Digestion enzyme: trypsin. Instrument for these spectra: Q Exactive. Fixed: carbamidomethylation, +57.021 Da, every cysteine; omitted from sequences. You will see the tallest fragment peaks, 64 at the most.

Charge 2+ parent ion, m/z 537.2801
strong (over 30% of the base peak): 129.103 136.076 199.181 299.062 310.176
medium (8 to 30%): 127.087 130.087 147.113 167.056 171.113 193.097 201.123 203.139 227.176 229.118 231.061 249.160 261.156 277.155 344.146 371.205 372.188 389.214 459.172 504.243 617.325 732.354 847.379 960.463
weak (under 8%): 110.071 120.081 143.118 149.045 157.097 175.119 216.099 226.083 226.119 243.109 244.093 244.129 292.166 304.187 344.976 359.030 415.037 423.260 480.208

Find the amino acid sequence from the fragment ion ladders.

The 2+ precursor at m/z 537.2801 corresponds to a neutral mass of 1072.546 Da.

Start at 19.018 (water plus a proton) and follow the y series from the C-terminus:
y1 147.113: +128.095 = K
y2 261.156: +114.043 = N
y3 389.214: +128.058 = Q
y4 504.243: +115.029 = D
y5 617.325: +113.082 = L/I
y6 732.354: +115.029 = D
y7 847.379: +115.025 = D
y8 960.463: +113.084 = L/I
Subtracting the last y ion from MH+: 113.09 = L/I

The matched sequence, LLDDLDQNK, has a theoretical mass of 1072.540 Da. Telling L from I takes more than these masses.

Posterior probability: 99%
Interpreted peaks: 147.11 y1 | 261.16 y2 | 389.21 y3 | 504.24 y4 | 617.33 y5 | 732.35 y6 | 847.38 y7 | 960.46 y8 | 227.18 b2 | 129.10 y1-H2O | 130.09 y1-NH3 | 244.13 y2-NH3 | 371.21 y3-H2O | 372.19 y3-NH3 | 199.18 a2 | 344.15 int. LDD | 459.17 int. DDLD